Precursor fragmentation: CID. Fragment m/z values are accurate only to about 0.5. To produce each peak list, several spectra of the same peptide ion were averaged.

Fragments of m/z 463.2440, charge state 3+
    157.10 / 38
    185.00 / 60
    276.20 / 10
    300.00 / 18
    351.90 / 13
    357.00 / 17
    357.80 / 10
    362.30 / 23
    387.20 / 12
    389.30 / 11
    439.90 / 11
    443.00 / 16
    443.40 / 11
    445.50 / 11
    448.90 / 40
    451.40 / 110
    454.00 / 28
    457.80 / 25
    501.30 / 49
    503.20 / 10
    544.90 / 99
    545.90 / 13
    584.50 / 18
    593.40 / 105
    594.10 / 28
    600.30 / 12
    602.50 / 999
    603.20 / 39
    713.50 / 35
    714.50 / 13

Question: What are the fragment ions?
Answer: y11^2 at 602.50; y11-18^2 at 593.40; y10^2 at 544.90; b2 at 185.00; y9^2 at 501.30; y8-18^2 at 448.90; y8^2 at 457.80

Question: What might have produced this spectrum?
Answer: AIDSSPDKANLTR
Conf.: 99%